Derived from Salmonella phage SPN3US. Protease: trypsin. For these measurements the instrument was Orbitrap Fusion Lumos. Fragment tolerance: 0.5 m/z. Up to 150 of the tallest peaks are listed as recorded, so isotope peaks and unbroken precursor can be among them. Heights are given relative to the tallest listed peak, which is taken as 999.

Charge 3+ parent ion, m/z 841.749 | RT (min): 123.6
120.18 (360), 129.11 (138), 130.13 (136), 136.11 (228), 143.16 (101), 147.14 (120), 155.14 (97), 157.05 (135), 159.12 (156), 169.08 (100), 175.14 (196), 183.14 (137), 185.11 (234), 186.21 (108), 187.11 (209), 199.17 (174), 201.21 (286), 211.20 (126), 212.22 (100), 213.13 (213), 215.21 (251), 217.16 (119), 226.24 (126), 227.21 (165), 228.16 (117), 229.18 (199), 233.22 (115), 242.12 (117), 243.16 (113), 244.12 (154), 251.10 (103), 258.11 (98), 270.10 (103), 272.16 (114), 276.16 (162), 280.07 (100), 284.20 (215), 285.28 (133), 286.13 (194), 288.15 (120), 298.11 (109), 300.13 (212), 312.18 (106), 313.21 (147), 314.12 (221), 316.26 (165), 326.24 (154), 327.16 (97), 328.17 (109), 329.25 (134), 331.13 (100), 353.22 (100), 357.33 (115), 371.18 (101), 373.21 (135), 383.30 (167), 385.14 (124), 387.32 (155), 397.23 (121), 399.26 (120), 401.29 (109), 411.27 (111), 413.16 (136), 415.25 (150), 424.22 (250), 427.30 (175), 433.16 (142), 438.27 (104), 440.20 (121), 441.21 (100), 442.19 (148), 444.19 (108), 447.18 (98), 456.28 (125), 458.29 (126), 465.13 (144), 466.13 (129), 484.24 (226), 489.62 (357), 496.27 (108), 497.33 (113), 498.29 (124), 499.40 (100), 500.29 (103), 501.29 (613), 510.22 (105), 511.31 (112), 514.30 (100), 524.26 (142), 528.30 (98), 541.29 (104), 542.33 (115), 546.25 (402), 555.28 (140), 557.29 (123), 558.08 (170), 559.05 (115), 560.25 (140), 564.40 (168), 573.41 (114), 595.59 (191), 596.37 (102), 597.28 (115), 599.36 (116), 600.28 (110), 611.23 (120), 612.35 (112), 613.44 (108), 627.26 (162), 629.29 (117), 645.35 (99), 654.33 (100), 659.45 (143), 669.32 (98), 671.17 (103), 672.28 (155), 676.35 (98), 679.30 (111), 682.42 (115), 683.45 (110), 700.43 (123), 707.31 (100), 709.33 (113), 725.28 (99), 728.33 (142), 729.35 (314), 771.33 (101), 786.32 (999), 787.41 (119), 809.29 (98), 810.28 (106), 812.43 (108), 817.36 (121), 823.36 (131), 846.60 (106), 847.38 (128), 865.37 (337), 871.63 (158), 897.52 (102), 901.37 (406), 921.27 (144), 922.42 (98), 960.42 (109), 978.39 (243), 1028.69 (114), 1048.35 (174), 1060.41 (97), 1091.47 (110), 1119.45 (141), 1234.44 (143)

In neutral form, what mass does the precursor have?
2522.225 Da, which is the difference m/z − 1.00728 multiplied by 3.

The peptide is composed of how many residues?
A total of 23 residues.

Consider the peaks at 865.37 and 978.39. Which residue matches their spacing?
Spacing 113.02 -> leucine or isoleucine (L/I), residue mass 113.08.

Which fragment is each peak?
F immonium 120.18, y1-H2O 157.05, y1 175.14, b2-H2O 213.13, y2-H2O 258.11, y2 276.16, b3-H2O 300.13, b4-H2O 447.18, b4 465.13, y4-NH3 484.24, b9 2+ 489.62, y4 501.29, b5-H2O or b10 2+ 546.25, b12 2+ 645.35, b6 679.30, y6 729.35, y7 786.32, y7 13C 787.41, b8-H2O 847.38, b8 865.37, y8 901.37, b9-H2O 960.42, b9 978.39, b10 1091.47, y10 1119.45, y11 1234.44

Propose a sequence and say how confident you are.
VMSM[Oxidation]VDSVLLVVDAFDGPMPQTR
ID confidence: 85%
Next best: VM[Oxidation]SMVDSVLLVVDAFDGPMPQTR [10%]

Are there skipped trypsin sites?
None.

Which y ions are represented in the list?
y1, y2, y4, y6, y7, y8, y10 and y11.

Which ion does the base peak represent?
m/z 786.32 = y7; the last 7 residues (GPMPQTR), charge 1+.